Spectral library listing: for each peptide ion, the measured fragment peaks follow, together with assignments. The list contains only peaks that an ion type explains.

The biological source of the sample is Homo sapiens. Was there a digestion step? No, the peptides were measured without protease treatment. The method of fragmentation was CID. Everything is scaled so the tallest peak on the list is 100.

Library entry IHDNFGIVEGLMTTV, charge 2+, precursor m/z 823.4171
320.184 10 y3
433.207 6 y4-18
451.221 12 y4
480.217 5 b4
504.243 6 b9-18(2+)
603.314 8 y6-18
621.328 13 y6
627.289 11 b5
655.312 6 b12-17(2+)
663.831 12 b12(2+)
684.306 8 b6
705.348 20 b13-18(2+)
714.352 34 b13(2+)
732.357 7 y7-18
750.371 45 y7
755.872 56 b14-18(2+)
764.880 20 b14(2+)
780.363 7 b7-17
797.395 100 b7
814.408 21 precursor-18(2+)
831.420 5 y8-18
849.439 38 y8
879.435 7 b8-17
896.463 66 b8
1019.542 6 y10
1025.507 59 b9
1082.521 10 b10
1195.611 63 b11
1326.655 45 b12
1427.695 24 b13
Certainty: high